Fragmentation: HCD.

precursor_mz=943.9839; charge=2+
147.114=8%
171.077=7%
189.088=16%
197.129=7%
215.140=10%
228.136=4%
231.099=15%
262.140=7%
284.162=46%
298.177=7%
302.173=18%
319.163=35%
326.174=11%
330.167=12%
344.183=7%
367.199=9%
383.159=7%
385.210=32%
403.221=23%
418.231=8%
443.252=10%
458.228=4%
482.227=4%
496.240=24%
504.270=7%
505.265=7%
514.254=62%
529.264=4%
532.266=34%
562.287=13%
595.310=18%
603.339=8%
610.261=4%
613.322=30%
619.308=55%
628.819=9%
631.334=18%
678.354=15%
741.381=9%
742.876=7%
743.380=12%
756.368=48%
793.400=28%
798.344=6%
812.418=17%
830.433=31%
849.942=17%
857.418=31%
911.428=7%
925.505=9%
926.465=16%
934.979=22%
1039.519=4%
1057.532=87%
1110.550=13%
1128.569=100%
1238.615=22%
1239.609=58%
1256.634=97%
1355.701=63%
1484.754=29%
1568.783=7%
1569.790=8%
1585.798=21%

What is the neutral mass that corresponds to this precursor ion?
With 1.00728 as the proton mass, (m/z − 1.00728) × 2 = 1885.953 Da.

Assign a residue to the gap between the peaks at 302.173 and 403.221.
Taking the difference yields 101.048, in agreement with threonine (T), residue mass 101.048.

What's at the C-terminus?
K (lysine).

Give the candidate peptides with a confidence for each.
STLTEVQAISTHGGSVGDK
Chance of being right: 99%
Also possible: nothing close

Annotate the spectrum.
1128.569 y12, 1256.634 y13, 1057.532 y11, 1355.701 y14, 514.254 b5-H2O, 1239.609 y13-NH3, 619.308 y7, 756.368 y8, 284.162 b3-H2O, 319.163 y3, 532.266 b5, 385.210 b4-H2O, 857.418 y9, 830.433 b8, 613.322 b6-H2O, 1484.754 y15, 793.400 y16^2, 403.221 b4, 934.979 parent-H2O^2, 1238.615 y13-H2O, 1585.798 y16, 631.334 b6, 302.173 b3, 849.942 y17^2, 812.418 b8-H2O, 189.088 b2, 231.099 internal TE, 678.354 y14^2, 562.287 y6, 743.380 y15^2 M+1, 330.167 internal TEV, 326.174 internal LTE-H2O, 215.140 internal TL, 443.252 internal LTEV, 628.819 y13^2, 925.505 b9-H2O, 741.381 b7-H2O, 147.114 y1, 418.231 y4, 603.339 a6, 344.183 internal LTE, 504.270 a5, 742.876 y15^2, 505.265 y5, 197.129 internal TL-H2O, 262.140 y2, 171.077 b2-H2O, 228.136 internal VQ, 458.228 internal TEVQ, 1039.519 y11-H2O

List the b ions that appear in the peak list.
b2, b3, b4, b5, b6 and b8.

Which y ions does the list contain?
y1, y2, y3, y4, y5, y6, y7, y8, y9, y11, y12, y13, y14, y15, y16 and y17.

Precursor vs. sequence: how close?
Using the theoretical m/z of 943.9763, one obtains an error of +8.0 ppm.

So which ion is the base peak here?
It is y12 at m/z 1128.569: the last 12 residues (AISTHGGSVGDK), charge 1+.